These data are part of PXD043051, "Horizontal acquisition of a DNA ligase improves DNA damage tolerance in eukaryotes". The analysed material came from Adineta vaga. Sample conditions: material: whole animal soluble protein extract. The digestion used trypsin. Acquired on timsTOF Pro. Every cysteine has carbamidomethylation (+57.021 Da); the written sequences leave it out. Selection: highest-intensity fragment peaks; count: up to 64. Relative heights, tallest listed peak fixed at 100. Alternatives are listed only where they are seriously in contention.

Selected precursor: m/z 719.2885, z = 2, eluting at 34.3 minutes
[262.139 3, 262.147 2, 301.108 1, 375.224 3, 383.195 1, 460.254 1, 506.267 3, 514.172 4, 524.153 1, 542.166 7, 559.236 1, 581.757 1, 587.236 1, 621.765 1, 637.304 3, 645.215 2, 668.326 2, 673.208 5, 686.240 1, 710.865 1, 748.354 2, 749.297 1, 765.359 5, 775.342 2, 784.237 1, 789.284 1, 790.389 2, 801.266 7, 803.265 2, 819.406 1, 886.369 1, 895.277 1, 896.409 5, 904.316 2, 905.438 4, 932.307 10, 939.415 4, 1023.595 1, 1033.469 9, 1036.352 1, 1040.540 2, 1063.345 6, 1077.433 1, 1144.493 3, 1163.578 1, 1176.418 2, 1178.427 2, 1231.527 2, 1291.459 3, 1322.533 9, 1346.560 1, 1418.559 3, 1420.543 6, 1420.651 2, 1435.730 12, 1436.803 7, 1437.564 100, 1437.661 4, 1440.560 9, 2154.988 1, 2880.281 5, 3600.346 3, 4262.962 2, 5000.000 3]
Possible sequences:
  DCEHMQMMLDK (confidence 99%)
Modifications: only the fixed ones; Molecular formula: C56H92N16O20S4; Theoretical neutral mass: 1436.5557 Da; Mass error: +4.7 ppm; Observed mass: 1436.562 Da
Assigned peaks:
1437.564,precursor
932.307,b7
1033.469,y8
1322.533,y10
801.266,b6
542.166,b4
1063.345,b8
896.409,y7
673.208,b5
765.359,y6
514.172,a4
375.224,y3
1291.459,b10
506.267,y4
637.304,y5
262.139,y2
1144.493,y9-H2O
645.215,a5
904.316,a7
1176.418,b9
524.153,b4-H2O
581.757,y9++
784.237,b6-NH3